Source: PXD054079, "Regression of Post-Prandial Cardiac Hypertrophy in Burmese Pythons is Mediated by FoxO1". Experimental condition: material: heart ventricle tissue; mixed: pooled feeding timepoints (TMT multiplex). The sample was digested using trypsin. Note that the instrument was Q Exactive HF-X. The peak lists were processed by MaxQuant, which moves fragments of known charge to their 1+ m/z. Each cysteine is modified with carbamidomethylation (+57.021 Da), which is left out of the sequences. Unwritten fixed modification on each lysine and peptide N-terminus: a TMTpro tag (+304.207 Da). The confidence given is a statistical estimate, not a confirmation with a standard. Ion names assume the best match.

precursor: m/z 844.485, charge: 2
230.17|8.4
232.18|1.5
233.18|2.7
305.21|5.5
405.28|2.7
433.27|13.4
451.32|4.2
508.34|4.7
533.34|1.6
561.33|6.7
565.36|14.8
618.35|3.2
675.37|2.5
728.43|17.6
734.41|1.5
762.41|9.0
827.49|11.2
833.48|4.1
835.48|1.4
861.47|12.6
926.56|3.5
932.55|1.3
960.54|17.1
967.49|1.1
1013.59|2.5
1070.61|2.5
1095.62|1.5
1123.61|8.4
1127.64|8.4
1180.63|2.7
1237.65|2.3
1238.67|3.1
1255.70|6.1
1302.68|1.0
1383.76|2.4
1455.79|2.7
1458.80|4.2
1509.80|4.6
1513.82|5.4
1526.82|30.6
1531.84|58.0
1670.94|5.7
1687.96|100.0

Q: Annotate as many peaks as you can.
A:
* 451.32 = y1
* 508.34 = y2
* 565.36 = y3
* 728.43 = y4
* 827.49 = y5
* 926.56 = y6
* 1013.59 = y7
* 1070.61 = y8
* 1127.64 = y9
* 1255.70 = y10
* 433.27 = b1
* 561.33 = b2
* 618.35 = b3
* 675.37 = b4
* 762.41 = b5
* 861.47 = b6
* 960.54 = b7
* 1123.61 = b8
* 1180.63 = b9
* 1237.65 = b10
* 1238.67 = y10-NH3
* 405.28 = a1
* 533.34 = a2
* 734.41 = a5
* 833.48 = a6
* 932.55 = a7
* 1095.62 = a8
* 835.48 = p-H2O(2+)
* 1687.96 = p
* 305.21 = whole tag

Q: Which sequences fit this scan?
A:
- QQGGSVVYGGK (confidence 99%)